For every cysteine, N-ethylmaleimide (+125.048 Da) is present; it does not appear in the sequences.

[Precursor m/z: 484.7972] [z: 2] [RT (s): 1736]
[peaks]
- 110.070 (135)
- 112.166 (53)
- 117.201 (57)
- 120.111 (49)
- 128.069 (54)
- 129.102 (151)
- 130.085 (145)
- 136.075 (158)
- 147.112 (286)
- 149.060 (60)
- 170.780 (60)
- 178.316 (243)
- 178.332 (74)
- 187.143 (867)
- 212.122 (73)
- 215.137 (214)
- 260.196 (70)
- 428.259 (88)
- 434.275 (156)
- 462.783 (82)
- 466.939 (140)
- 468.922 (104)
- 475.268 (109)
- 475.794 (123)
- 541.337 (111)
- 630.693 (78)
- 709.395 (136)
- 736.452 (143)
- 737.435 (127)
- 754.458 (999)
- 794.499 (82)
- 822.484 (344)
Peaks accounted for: y1 at 147.112, y2 at 260.196, y5 at 541.337, y7 at 754.458, y8++ at 434.275, b2 at 215.137, b4 at 428.259, b7 at 709.395, b8 at 822.484, y1-H2O at 129.102, y1-NH3 at 130.085, y7-H2O at 736.452, y7-NH3 at 737.435, a2 at 187.143, prec-H2O++ at 475.794
Match: TLGRPPSLK
P(correct): 0.99
Next best: nothing close
PTMs: none
Elemental formula: C43H77N13O12
Precursor mass error: -1.7 ppm
Intensity explained: 71%
Cleavages seen: 5 of 8
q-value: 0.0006

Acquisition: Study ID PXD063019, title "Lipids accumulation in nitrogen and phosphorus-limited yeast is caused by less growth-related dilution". The study covers Yarrowia lipolytica and Rhodotorula toruloides. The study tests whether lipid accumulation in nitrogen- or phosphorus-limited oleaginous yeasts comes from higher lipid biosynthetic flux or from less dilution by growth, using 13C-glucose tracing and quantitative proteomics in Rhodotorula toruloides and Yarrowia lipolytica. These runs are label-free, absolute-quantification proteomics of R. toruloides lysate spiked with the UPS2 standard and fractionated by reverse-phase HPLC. Experimental condition: strain: IFO0880; material: cells; method: label-free data-dependent acquisition, Orbitrap Fusion Lumos. Proteins were proteolysed with trypsin. These are HCD spectra.